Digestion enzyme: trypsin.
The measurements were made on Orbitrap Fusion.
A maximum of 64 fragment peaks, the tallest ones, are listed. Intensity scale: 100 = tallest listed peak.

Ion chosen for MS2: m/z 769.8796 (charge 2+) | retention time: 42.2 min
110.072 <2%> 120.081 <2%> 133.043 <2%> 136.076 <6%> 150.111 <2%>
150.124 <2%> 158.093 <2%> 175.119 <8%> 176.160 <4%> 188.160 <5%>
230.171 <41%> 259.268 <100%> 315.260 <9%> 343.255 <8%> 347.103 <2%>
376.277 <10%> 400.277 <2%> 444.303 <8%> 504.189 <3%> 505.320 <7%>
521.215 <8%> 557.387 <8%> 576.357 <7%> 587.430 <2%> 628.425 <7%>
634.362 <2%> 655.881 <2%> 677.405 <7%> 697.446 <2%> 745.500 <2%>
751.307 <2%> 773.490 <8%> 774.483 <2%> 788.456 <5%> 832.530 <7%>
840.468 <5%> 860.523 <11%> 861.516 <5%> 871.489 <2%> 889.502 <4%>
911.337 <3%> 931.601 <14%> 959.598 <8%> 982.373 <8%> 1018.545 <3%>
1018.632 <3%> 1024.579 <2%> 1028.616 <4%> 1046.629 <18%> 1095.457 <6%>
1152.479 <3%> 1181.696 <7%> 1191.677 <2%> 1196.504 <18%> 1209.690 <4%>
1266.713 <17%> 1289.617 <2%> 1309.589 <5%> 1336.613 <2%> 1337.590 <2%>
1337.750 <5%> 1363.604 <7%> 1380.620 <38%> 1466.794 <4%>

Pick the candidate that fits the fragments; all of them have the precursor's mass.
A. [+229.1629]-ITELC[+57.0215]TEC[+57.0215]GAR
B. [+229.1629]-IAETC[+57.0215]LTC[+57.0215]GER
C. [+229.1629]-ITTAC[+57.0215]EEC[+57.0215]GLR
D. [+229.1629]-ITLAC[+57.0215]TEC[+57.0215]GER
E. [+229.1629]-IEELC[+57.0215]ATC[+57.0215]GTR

The peptide is [+229.1629]-ITLAC[+57.0215]TEC[+57.0215]GER (D).

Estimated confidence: 0.99
Explained peaks: imm(C(cam)) 133.043 | y_1-17 158.093 | y_1 175.119 | tag ion 230.171 | a_1 315.260 | b_1 343.255 | internal EC[+57.0215]G 347.103 | b_2 444.303 | y_4-17 504.189 | y_4 521.215 | b_3 557.387 | b_4 628.425 | y_6 751.307 | b_5 788.456 | b_6-18 871.489 | b_6 889.502 | y_7 911.337 | y_8 982.373 | b_7 1018.545 | y_9 1095.457 | y_10 1196.504